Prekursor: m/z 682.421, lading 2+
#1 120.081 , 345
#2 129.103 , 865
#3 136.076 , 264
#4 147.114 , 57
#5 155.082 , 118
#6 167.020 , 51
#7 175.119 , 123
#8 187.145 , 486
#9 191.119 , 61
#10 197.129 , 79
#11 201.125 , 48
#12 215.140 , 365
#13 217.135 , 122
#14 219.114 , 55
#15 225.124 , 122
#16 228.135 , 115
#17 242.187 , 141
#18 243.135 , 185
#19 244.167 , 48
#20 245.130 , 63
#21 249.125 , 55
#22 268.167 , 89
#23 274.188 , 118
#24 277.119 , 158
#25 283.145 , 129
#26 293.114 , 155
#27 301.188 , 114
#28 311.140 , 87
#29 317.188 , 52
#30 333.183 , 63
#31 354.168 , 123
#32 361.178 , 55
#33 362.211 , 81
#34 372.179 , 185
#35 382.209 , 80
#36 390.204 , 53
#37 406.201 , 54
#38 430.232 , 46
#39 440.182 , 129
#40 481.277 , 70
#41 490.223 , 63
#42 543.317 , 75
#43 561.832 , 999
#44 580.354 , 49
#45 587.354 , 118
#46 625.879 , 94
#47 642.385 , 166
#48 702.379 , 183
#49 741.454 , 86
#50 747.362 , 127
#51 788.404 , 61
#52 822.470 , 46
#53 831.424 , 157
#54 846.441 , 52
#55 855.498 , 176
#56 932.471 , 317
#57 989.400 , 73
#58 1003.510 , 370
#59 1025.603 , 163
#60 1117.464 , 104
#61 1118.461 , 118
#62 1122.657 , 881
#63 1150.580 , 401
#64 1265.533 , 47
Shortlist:
#1 LKPGLNVVLEGPK [near certain, 99%]
Molecular formula: C63H110N16O17 | Backbone bonds with an ion: 11 of 12 | Stretches of unproven order: G4-L5
Peak assignments: 561.832: y11^2+, 1122.657: y11, 129.103: y1-18, 855.498: y8, 642.385: y6, 1025.603: y10, 242.187: b2, 301.188: y3, 625.879: y12^2+, 268.167: internal-PGL, 741.454: y7, 382.209: internal-PGLN, 543.317: y5, 481.277: internal-PGLNV, 147.114: y1, 244.167: y2, 430.232: y4

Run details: Species sampled: Homo sapiens. Fragmented by HCD.